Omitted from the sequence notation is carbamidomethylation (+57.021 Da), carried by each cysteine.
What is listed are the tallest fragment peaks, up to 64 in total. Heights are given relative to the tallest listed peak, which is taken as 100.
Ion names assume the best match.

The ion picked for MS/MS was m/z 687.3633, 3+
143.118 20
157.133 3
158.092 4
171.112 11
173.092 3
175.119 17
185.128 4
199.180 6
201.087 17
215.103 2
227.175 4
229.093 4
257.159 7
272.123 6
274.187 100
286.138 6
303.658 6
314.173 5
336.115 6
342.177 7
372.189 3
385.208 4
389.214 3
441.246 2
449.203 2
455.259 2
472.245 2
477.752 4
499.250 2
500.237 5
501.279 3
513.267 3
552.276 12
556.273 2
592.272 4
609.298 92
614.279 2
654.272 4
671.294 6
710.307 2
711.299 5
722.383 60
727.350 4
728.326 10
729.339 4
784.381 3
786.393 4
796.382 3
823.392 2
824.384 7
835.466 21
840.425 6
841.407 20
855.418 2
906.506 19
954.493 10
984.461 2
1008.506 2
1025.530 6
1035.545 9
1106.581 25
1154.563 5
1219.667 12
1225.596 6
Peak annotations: y_1 +R = 175.12; y_2 +V = 274.19; y_3 +D = 389.21; y_4 +Y = 552.28; y_5 +G = 609.30; y_6 +I = 722.38; y_7 +L = 835.47; y_8 +A = 906.51; y_9 +E = 1035.55; y_10 +A = 1106.58; y_11 +I = 1219.67; b_2 +AV = 171.11; b_3 +D = 286.14; b_5 +N[+0.9840]V = 500.24; b_6 +N = 614.28; b_7 +N = 728.33; b_8 +I = 841.41; b_9 +I = 954.49; b_10 +A = 1025.53; b_11 +E = 1154.56; b_12 +A = 1225.60; y_1-17 = 158.09; y_2-17 = 257.16; y_3-17 = 372.19; y_5-17 = 592.27; b_7-18 = 710.31; b_7-17 = 711.30; b_8-18 = 823.39; b_8-17 = 824.38; b_10-17 = 1008.51; a_2 = 143.12; IA-28 internal = 157.13; AE-28 internal = 173.09; IA internal = 185.13; II-28 internal = 199.18; AE internal = 201.09; VD internal = 215.10; II internal = 227.18; NN internal = 229.09; AEA internal = 272.12; IAE internal = 314.17; NNI internal = 342.18; IAEA internal = 385.21; VNNI internal = 441.25; IGYD internal = 449.20; NNII internal = 455.26
First choice: AVDN[+0.9840]VNNIIAEALIGYDVR
P(correct): 55%
Close rivals: AVDNVN[+0.9840]NIIAEALIGYDVR (40%)
These differ only in where the modification sits.
Protein's organism: Streptococcus mutans

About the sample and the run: Sample: Streptococcus mutans serotype C. Sample conditions: material: cytoplasmic membrane; medium: Terleckyj defined medium; genotype: wild type. Protein cleavage by trypsin. Tandem mass spectra were obtained on Q Exactive HF.